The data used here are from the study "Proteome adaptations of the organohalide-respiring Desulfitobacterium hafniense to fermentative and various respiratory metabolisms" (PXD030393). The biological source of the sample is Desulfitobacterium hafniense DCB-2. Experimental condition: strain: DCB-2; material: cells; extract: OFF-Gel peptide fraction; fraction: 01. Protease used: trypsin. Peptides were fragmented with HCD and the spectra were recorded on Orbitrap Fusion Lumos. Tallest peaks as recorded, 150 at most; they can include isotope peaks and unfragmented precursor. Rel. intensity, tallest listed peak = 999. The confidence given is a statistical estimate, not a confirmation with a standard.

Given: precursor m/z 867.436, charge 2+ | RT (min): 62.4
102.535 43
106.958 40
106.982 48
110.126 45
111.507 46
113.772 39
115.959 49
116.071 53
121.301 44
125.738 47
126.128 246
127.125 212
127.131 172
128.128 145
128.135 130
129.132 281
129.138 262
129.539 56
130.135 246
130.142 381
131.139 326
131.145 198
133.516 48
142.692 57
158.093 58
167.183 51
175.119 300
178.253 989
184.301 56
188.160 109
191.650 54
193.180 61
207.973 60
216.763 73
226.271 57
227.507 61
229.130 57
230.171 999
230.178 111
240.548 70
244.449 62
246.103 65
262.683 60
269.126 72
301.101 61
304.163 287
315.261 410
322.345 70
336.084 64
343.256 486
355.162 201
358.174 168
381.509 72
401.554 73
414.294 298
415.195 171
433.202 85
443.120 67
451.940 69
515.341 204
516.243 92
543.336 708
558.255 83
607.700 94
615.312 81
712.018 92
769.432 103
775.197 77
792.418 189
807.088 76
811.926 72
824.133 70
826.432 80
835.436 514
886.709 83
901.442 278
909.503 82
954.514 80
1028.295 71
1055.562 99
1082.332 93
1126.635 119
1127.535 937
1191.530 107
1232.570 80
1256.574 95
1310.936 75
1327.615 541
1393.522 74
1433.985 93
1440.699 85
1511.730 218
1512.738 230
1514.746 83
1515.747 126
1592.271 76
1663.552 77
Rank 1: (tmt)-IAEPEQGTVM(ox)EER, very high, 99%
Modified residues: a TMT 6/10/11-plex tag on the N-terminus and oxidation on M10
Molecular formula: C69[13C]4H121N18[15N]O27S
Calculated mass: 1732.8505 Da
Explained intensity: 63%
From protein: Beta-lactamase (Dhaf_0282, B8G0T1)
Position in protein: 24-36
Taxon: Desulfitobacterium hafniense
Order taken from the database: P4-E5, Q6-G7, V9-M10
Peak assignments:
tag reporter 126.128
tag reporter 127.125
tag reporter 127.131
tag reporter 128.128
tag reporter 128.135
tag reporter 129.132
tag reporter 129.138
tag reporter 130.135
tag reporter 130.142
tag reporter 131.139
tag reporter 131.145
y1-NH3 158.093
y1 175.119
whole tag 230.171
y2 304.163
a1 315.261
b1 343.256
int(PEQ) 355.162
b2 414.294
y3-H2O 415.195
y3 433.202
a3 515.341
y4-CH4SO 516.243
b3 543.336
y5-CH4SO 615.312
b5 769.432
precursor-CH4SO++ 835.436
y8-CH4SO 901.442
b7 954.514
b8 1055.562
y10-CH4SO 1127.535
y10 1191.530
y11-CH4SO 1256.574
y12-CH4SO 1327.615